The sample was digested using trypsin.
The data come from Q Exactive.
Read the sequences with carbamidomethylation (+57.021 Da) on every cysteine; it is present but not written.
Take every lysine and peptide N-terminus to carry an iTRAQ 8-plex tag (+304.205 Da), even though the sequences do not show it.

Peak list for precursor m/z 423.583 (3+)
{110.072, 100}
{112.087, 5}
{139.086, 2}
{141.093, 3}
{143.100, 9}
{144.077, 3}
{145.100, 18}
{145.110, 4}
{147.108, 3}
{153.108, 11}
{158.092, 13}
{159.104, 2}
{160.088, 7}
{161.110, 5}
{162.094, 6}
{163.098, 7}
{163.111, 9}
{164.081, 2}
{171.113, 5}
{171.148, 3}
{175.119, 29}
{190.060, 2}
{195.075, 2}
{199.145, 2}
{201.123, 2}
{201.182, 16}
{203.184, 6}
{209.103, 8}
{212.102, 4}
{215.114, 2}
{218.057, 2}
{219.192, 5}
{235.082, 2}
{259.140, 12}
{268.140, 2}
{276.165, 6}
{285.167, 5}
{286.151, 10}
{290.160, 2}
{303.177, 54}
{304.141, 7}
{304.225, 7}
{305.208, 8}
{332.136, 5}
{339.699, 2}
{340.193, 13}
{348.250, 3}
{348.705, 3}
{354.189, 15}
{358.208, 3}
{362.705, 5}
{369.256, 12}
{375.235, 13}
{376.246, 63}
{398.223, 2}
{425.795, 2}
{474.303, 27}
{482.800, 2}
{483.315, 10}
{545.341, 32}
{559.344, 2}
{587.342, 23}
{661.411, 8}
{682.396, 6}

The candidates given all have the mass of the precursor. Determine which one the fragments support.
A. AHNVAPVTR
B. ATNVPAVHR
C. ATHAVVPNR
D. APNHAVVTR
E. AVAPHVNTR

D, which is APNHAVVTR.

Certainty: 0.99
Assigned peaks: 110.07 is H immonium, 112.09 is R-NH3 immonium, 158.09 is y(1)-NH3, 171.11 is int AV, 171.15 is int VV-CO, 175.12 is y(1), 199.15 is int VV, 201.12 is int VT, 209.10 is int HA, 212.10 is int PN, 259.14 is y(2)-NH3, 276.17 is y(2), 348.25 is a(1), 354.19 is b(4)-NH3++, 358.21 is y(3)-NH3, 362.71 is b(4)++, 375.24 is y(3), 376.25 is b(1), 398.22 is b(5)++, 474.30 is y(4), 545.34 is y(5), 559.34 is a(3), 587.34 is b(3), 682.40 is y(6)